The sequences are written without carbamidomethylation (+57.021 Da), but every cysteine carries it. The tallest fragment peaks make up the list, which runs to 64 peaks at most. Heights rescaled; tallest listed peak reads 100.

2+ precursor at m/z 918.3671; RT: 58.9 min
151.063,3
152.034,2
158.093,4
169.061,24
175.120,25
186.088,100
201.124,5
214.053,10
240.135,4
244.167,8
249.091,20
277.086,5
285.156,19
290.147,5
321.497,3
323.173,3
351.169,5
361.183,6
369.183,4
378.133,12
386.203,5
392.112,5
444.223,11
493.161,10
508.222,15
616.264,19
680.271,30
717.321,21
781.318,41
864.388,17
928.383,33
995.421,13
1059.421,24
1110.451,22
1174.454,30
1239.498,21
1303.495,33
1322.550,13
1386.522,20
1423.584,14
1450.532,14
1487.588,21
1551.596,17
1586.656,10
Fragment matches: 186.088 = b2; 781.318 = y7; 1303.495 = y11; 928.383 = y8; 680.271 = y6; 1174.454 = y10; 175.120 = y1; 1059.421 = y9; 169.061 = b2-NH3; 1110.451 = y10-CH4SO; 1487.588 = y13-CH4SO; 1239.498 = y11-CH4SO; 717.321 = y7-CH4SO; 249.091 = int(TM(ox)); 285.156 = b3; 1551.596 = y13; 864.388 = y8-CH4SO; 508.222 = y4; 1450.532 = y12; 378.133 = int(TM(ox)E); 444.223 = y4-CH4SO; 1586.656 = y14-CH4SO; 493.161 = int(TM(ox)ED); 361.183 = y3; 290.147 = y2; 392.112 = int(M(ox)ED); 386.203 = b4; 201.124 = int(VT); 277.086 = int(M(ox)E); 158.093 = a2; 369.183 = b4-NH3
Candidate: GQVTM(ox)EDMFTGDM(ox)ADR
Estimated probability: 0.99
Modified residues: oxidation on M5 and oxidation on M13; Elemental formula: C72H114N20O30S3; Calculated mass: 1834.7172 Da; Intensity explained: 84%; Bond coverage: 13 of 15; Source protein: Fucoxanthin chl a/c light-harvesting protein, lhcr type (Lhcr1, B8C8Q0); Residues: 135-150; Precursor neutral mass: 1834.720 Da; Order not fixed by the main ion series: G1-Q2, G11-D12

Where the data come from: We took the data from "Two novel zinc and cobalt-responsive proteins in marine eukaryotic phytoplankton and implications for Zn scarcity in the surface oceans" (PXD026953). The peptides come from proteins digested with trypsin. Spectra were acquired on Q Exactive.